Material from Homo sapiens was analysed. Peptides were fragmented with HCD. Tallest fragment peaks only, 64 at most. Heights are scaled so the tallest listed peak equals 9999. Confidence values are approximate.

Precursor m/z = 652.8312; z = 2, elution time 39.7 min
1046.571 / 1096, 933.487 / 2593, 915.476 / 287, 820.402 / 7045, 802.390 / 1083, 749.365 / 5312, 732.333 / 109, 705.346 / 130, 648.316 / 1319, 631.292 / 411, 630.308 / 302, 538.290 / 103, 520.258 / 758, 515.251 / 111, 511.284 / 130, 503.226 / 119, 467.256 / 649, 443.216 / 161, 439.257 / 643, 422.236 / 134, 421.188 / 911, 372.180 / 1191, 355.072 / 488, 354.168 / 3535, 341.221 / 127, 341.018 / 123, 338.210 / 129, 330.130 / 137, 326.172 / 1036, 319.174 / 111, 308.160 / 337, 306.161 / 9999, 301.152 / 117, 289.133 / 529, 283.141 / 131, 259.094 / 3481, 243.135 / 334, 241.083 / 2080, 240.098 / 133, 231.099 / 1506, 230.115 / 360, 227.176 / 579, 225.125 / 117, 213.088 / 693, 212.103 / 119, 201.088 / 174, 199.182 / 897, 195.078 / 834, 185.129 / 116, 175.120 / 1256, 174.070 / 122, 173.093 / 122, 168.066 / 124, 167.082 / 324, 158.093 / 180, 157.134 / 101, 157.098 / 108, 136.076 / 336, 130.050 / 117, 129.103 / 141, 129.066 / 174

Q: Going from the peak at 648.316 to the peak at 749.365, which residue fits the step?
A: That is a gap of 101.049, so it matches threonine (T) (residue mass 101.048).

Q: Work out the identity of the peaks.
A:
  157.13 internal LA-CO
  158.09 y1-NH3
  173.09 internal AT
  175.12 y1
  185.13 internal LA
  199.18 internal LL-CO
  212.10 internal TQ-H2O
  225.13 internal EL-H2O
  227.18 internal LL
  230.12 internal TQ
  231.10 a2
  241.08 b2-H2O
  243.14 internal EL
  259.09 b2
  283.14 internal ATQ-H2O
  289.13 y2-NH3
  301.15 internal ATQ
  306.16 y2
  354.17 b3-H2O
  372.18 b3
  421.19 y3
  467.26 b4-H2O
  503.23 y4-NH3
  520.26 y4
  538.29 b5-H2O
  630.31 y5-H2O
  631.29 y5-NH3
  648.32 y5
  732.33 y6-NH3
  749.37 y6
  802.39 y7-H2O
  820.40 y7
  915.48 y8-H2O
  933.49 y8
  1046.57 y9

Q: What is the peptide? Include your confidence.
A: EELLATQVDMR
ID confidence: 99%

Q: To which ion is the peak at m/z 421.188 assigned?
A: Peak at m/z 421.188, assigned y3: the last 3 residues (DMR), charge 1+.

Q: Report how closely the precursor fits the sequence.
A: With a calculated m/z of 652.8294, the error comes to +2.8 ppm.